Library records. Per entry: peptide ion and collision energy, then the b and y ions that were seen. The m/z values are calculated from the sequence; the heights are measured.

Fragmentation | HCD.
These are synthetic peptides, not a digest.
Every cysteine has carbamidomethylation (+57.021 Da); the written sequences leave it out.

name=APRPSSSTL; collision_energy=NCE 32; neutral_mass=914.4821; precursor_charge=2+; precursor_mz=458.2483
m/z	intensité	attribution
132.102	1.000	y1+
169.097	0.047	b2+
233.150	0.613	y2+
255.145	0.023	b5++
298.661	0.051	b6++
320.182	0.034	y3+
325.198	0.388	b3+
342.177	0.080	b7++
392.701	0.067	b8++
422.730	0.070	y8++
509.283	0.193	b5+
591.298	0.107	y6+
596.315	0.598	b6+
683.347	0.982	b7+
747.400	0.129	y7+
784.395	0.922	b8+
844.452	0.183	y8+
//

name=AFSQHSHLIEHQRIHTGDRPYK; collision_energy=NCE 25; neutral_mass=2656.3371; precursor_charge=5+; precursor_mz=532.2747
m/z	intensité	attribution
147.113	0.142	y1+
219.113	1.000	b2+
306.145	0.102	b3+
398.180	0.116	b7++
418.717	0.208	y7++
503.267	0.261	y12+++
511.264	0.123	b9++
546.282	0.169	y13+++
583.976	0.284	y14+++
621.671	0.509	y15+++
696.368	0.269	y17+++
742.054	0.633	y18+++
818.919	0.208	y13++
875.461	0.148	y14++
//

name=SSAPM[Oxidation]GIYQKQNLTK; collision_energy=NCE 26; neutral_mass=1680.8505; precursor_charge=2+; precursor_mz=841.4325
m/z	intensité	attribution
147.113	0.018	y1+
248.160	0.065	y2+
361.245	0.015	y3+
475.287	0.023	y4+
603.346	0.018	y5+
660.302	0.062	b7+
670.356	0.019	y11++
718.882	1.000	y12++
731.441	0.026	y6+
754.401	0.224	y13++
768.380	0.026	b14++
823.365	0.081	b8+
859.500	0.031	y7+
1022.563	0.212	y8+
1192.668	0.057	y10+
//

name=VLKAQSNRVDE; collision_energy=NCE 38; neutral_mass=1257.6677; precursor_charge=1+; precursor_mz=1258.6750
m/z	intensité	attribution
213.160	0.165	b2+
341.255	0.140	b3+
412.292	0.697	b4+
518.257	0.195	y4+
540.350	0.208	b5+
627.382	0.112	b6+
632.300	0.127	y5+
719.332	0.158	y6+
741.425	0.061	b7+
897.526	0.380	b8+
918.428	0.080	y8+
996.595	0.113	b9+
1046.522	0.074	y9+
1111.622	1.000	b10+
//

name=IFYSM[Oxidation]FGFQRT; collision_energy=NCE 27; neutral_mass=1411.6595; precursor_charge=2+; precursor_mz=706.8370
m/z	intensité	attribution
120.066	0.340	y1+
261.160	0.929	b2+
276.167	0.168	y2+
495.229	0.158	y8++
576.761	0.406	y9++
608.315	0.627	y5+
650.295	0.385	y10++
755.383	0.594	y6+
902.419	0.306	y7+
989.451	0.771	y8+
1152.514	1.000	y9+
1299.583	0.170	y10+
//

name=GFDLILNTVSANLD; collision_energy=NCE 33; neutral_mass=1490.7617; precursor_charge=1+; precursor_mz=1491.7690
m/z	intensité	attribution
205.097	0.136	b2+
247.129	0.029	y2+
320.124	1.000	b3+
361.172	0.015	y3+
433.208	0.838	b4+
546.292	0.459	b5+
659.376	0.086	b6+
874.467	0.041	b8+
//

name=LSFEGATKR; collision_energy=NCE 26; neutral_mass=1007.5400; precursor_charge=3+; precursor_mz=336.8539
m/z	intensité	attribution
175.119	0.104	y1+
201.123	0.076	b2+
202.634	0.008	y3++
238.153	0.006	y4++
266.664	0.075	y5++
303.214	0.032	y2+
331.185	0.178	y6++
404.262	0.110	y3+
404.719	0.403	y7++
448.235	0.768	y8++
475.299	0.106	y4+
532.320	0.990	y5+
661.363	1.000	y6+
808.431	0.024	y7+
//

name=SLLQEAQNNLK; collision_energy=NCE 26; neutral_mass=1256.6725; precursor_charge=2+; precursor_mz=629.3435
m/z	intensité	attribution
147.113	0.109	y1+
201.123	0.692	b2+
260.197	0.059	y2+
308.674	0.004	y5++
314.207	0.292	b3+
344.193	0.016	y6++
374.240	0.068	y3+
442.266	0.100	b4+
472.743	0.242	y8++
488.283	0.183	y4+
529.285	0.637	y9++
571.309	0.106	b5+
585.828	0.026	y10++
616.341	0.215	y5+
642.346	0.043	b6+
687.378	0.579	y6+
770.404	0.019	b7+
816.421	1.000	y7+
884.447	0.011	b8+
944.480	0.701	y8+
998.490	0.017	b9+
1057.564	0.350	y9+
1111.574	0.037	b10+
//

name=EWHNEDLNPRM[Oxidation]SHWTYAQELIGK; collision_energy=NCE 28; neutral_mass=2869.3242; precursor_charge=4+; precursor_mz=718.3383
m/z	intensité	attribution
147.113	0.412	y1+
204.134	0.996	y2+
317.218	0.248	y3+
430.302	0.216	y4+
453.188	0.386	b3+
604.819	0.157	y10++
650.616	0.351	b15+++
687.351	0.835	y17+++
728.650	0.219	b17+++
758.441	0.499	y7+
768.707	0.293	y19+++
806.722	0.660	y20+++
811.301	0.253	b6+
814.350	0.585	b19+++
831.858	0.718	b13++
852.408	0.958	y21+++
921.504	1.000	y8+
1022.552	0.567	y9+
//

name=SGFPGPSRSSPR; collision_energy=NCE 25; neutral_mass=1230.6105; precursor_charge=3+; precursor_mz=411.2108
m/z	intensité	attribution
145.061	0.012	b2+
175.119	0.003	y1+
272.172	0.002	y2+
292.129	0.027	b3+
359.204	0.001	y3+
389.182	0.002	b4+
393.714	0.022	y7++
422.225	0.081	y8++
446.236	0.003	y4+
470.752	1.000	y9++
544.286	0.054	y10++
572.797	0.043	y11++
//

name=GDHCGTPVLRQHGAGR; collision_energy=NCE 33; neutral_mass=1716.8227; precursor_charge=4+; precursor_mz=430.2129
m/z	intensité	attribution
175.119	0.074	y1+
232.140	0.058	y2+
249.133	0.028	y5++
303.178	0.049	y3+
310.115	0.109	b3+
314.611	0.018	b6++
360.199	0.266	y4+
363.137	0.039	b7++
364.212	0.363	y10+++
391.212	0.099	y7++
447.754	0.752	y8++
470.145	0.048	b4+
497.289	0.492	y9++
515.932	0.033	y14+++
527.167	0.087	b5+
545.815	1.000	y10++
547.264	0.063	b10++
624.850	0.034	y12++
625.316	0.058	y6+
628.214	0.106	b6+
704.865	0.036	y13++
//